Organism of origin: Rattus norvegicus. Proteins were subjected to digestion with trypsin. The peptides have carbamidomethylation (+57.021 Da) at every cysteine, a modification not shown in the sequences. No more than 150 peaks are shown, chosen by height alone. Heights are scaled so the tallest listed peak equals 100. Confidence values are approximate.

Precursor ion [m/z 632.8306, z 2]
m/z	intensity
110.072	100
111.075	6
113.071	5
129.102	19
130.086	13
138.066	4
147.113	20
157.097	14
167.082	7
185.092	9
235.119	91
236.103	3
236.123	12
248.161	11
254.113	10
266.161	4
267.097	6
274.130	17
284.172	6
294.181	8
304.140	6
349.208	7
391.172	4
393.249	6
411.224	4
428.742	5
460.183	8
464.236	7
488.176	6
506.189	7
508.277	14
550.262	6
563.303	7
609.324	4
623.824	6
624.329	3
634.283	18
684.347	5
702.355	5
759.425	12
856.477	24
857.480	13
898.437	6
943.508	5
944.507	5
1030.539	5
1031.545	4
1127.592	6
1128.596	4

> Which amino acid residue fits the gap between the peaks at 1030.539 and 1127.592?
For a gap of 97.053, the match is proline (P), with residue mass 97.053.

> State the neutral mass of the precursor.
Evaluating 2 × (m/z − 1.00728) gives 1263.647 Da.

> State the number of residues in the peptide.
12 residues.

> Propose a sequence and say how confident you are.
{"HPSSPPVVDTTK": 0.99}

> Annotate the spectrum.
H immonium 110.072
H immonium 13C 111.075
y1-H2O 129.102
y1-NH3 130.086
y1 147.113
int. PS-CO 157.097
int. PS-H2O 167.082
int. PS 185.092
b2 235.119
b2 13C 236.123
y2 248.161
int. PPV 294.181
b3-H2O 304.140
y3 349.208
b4-H2O 391.172
int. PPVV 393.249
int. PVVD 411.224
y8^2 428.742
y4 464.236
int. PPVVD 508.277
y5 563.303
int. PPVVDT 609.324
prec-H2O^2 623.824
prec-H2O^2 13C 624.329
b7-H2O 684.347
b7 702.355
y7 759.425
y8 856.477
y8 13C 857.480
b9-H2O 898.437
y9 943.508
y9 13C 944.507
y10 1030.539
y10 13C 1031.545
y11 1127.592
y11 13C 1128.596

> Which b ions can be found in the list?
b2 and b7.